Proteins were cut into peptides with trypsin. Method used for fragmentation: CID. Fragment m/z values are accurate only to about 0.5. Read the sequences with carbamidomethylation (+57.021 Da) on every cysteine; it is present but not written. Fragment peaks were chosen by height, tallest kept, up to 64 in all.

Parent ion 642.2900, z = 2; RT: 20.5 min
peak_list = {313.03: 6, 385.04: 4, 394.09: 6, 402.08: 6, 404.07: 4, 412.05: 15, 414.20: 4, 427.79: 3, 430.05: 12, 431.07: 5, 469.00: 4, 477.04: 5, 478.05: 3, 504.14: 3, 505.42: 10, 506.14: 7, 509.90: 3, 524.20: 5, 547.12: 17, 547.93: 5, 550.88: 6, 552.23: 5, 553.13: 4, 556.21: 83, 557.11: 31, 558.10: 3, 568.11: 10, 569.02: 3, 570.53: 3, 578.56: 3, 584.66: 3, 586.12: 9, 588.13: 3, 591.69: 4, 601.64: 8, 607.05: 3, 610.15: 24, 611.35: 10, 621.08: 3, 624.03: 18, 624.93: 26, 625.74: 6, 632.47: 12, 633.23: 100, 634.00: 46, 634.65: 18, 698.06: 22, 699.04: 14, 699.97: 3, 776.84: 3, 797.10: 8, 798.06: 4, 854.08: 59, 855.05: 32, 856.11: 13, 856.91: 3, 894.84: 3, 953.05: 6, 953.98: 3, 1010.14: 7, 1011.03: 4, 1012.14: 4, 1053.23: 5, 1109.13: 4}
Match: TATGVGVM(ox)M(ox)NDR
Reliability: almost certain
Mass error: +0.7 ppm | Share of listed intensity explained: 55% | Bonds covered: 8 of 11 | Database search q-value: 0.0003 | Measured neutral mass: 1282.565 Da
Labelled peaks: 313.03 (b(4)-H2O), 402.08 (a(5)), 404.07 (y(3)), 412.05 (b(5)-H2O), 430.05 (b(5)), 431.07 (b(5) iso1), 469.00 (b(6)-H2O), 477.04 (y(8)^2+), 505.42 (y(9)^2+), 547.12 (y(10)-H2O^2+), 556.21 (y(10)^2+), 568.11 (b(7)-H2O), 569.02 (b(7)-H2O iso1), 586.12 (b(7)), 591.69 (y(11)^2+), 633.23 (prec-H2O^2+), 698.06 (y(5)), 797.10 (y(6)), 798.06 (y(6) iso1), 854.08 (y(7)), 855.05 (y(7) iso1)